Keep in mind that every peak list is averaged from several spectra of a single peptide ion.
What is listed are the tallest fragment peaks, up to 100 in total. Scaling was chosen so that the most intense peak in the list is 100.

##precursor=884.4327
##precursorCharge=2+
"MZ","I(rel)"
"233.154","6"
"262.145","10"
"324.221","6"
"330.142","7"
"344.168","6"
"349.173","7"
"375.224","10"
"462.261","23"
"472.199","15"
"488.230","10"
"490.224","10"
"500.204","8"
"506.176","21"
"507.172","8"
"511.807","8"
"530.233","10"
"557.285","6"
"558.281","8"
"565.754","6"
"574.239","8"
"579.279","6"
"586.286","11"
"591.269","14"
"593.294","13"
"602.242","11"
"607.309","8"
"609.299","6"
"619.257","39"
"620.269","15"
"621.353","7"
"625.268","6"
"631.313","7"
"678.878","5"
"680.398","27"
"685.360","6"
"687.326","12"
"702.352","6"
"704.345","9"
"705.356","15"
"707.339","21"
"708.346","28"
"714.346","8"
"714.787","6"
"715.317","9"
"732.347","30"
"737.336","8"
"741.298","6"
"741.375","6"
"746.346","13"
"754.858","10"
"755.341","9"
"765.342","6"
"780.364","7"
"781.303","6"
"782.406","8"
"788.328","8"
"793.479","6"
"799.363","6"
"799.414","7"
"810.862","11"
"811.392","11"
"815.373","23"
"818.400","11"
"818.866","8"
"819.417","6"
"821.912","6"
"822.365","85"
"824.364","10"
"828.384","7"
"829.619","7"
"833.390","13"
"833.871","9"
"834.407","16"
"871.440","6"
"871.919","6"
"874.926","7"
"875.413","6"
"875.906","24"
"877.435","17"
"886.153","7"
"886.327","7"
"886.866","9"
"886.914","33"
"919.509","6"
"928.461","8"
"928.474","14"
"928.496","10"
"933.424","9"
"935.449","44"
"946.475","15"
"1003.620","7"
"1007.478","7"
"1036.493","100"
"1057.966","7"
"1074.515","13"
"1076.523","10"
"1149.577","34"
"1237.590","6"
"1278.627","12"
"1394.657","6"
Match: LFNDELTLDNMSISR
Estimated confidence: 0.99
Chemical formula: C75H122N20O27S
Monoisotopic mass: 1766.8509 Da
Share of listed intensity explained: 50%
Bond coverage: 10 of 14
Identified fragments: 262.15 y2, 375.22 y3, 462.26 y4, 472.20 internal-NDEL, 490.22 b4, 506.18 internal-FNDE, 507.17 internal-FNDE isotope, 591.27 a5, 593.29 y5, 602.24 b5-NH3, 619.26 b5, 620.27 b5 isotope, 704.35 a6, 707.34 y6, 715.32 b6-NH3, 732.35 b6, 815.37 b7-H2O, 818.87 y14-H2O++, 822.37 y7, 833.39 b7, 875.41 p-H2O++, 875.91 p-NH3++, 928.47 b8-H2O, 935.45 y8, 946.48 b8, 1036.49 y9, 1149.58 y10, 1278.63 y11

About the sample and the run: Sample: Zea mays. Ion dissociation was performed by CID.